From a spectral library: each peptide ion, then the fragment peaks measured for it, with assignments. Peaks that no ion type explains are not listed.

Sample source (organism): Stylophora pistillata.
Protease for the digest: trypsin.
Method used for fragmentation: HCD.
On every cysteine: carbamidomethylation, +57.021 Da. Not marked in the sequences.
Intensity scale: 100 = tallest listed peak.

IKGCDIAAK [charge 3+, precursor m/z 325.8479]
129.1024 100 y1-H2O
130.0865 34 y1-NH3
147.1129 65 y1
200.1401 5 y2-H2O
201.1240 8 y2-NH3
218.1499 34 y2
242.1857 4 b2
287.6359 12 b5++
289.1869 56 y3
333.0858 5 GCD internal
402.2690 5 y4
423.2114 9 y8-NH3++
431.7281 20 y8++
459.2408 3 b4
461.1801 14 KGCD internal
517.3024 3 y5
546.2716 8 a5
574.2650 36 b5
734.3483 15 y7
Confidence: 99%

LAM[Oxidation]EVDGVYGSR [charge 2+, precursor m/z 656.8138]
136.0754 73 imm. Y
157.1332 21 a2
175.1188 51 y1
185.1284 21 b2
482.2363 32 y4
638.3260 73 y6
753.3514 100 y7
852.4203 57 y8
981.4637 65 y9
1064.4949 19 y10-CH4SO
1128.5060 20 y10
Confidence: 99%

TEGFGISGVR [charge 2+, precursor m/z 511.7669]
120.0804 13 imm. F
175.1187 13 y1
203.1019 51 a2
231.0965 31 b2
288.1181 17 b3
418.2392 21 y4
531.3227 7 y5
588.3447 42 y6
735.4122 15 y7
792.4329 100 y8
Confidence: 99%

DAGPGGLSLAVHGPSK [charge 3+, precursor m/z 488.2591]
129.1024 100 y1-H2O
130.0864 23 y1-NH3
147.1128 42 y1
159.0770 31 a2
187.0711 23 b2
388.2229 15 y4
407.2322 27 y13+++
525.2729 14 y5
561.8165 11 y12++
610.3386 10 y13++
695.3849 13 y7
895.5069 11 y9
Confidence: 99%

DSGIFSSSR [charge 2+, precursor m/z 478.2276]
120.0805 8 imm. F
143.1180 12 GI-CO internal
171.1119 3 GI internal
175.0713 12 a2
175.1188 10 y1
185.0553 11 b2-H2O
203.0656 6 b2
242.0766 31 b3-H2O
260.0875 18 b3
292.1446 1 y5++
345.1767 10 a4
349.1830 5 y3
373.1711 5 b4
436.2135 22 y4
565.2719 4 y5-H2O
583.2823 100 y5
696.3688 8 y6
753.3870 24 y7
Confidence: 99%